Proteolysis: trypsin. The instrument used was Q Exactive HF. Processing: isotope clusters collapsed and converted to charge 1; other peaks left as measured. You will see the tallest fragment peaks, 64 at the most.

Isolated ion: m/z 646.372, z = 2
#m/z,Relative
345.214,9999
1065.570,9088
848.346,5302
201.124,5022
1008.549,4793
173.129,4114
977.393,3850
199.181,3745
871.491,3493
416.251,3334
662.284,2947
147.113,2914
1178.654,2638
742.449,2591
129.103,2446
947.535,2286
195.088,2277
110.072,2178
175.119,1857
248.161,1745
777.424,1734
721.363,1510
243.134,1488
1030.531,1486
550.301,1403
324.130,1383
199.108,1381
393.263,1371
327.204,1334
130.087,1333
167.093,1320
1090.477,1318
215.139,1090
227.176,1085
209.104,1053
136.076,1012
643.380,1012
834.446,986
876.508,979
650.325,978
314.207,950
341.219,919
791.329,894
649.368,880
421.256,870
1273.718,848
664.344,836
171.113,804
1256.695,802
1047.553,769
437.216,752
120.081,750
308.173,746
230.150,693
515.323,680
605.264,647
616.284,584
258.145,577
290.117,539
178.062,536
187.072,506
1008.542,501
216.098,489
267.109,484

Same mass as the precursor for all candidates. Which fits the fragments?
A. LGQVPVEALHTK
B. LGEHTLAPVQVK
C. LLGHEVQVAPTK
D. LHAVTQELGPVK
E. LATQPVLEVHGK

C fits best. Totals of matched b and y ions: 4 for A, 4 for B, 17 for C, 4 for D and 2 for E.

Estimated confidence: 0.99
Assignments:
* 345.214 = y3
* 1065.570 = y10
* 1008.549 = y9
* 199.181 = a2
* 871.491 = y8
* 416.251 = y4
* 147.113 = y1
* 1178.654 = y11
* 742.449 = y7
* 129.103 = y1-H2O
* 947.535 = b9
* 195.088 = internal GH
* 110.072 = Imm-H
* 248.161 = y2
* 777.424 = b7
* 550.301 = b5
* 324.130 = internal GHE
* 199.108 = internal PT
* 393.263 = a4
* 327.204 = y3-H2O
* 130.087 = y1-NH3
* 167.093 = internal GH-CO
* 227.176 = b2
* 643.380 = y6
* 649.368 = b6
* 421.256 = b4
* 171.113 = internal LG
* 1047.553 = y10-H2O
* 437.216 = internal LGHE
* 308.173 = internal LGH
* 230.150 = y2-H2O
* 515.323 = y5
* 267.109 = internal HE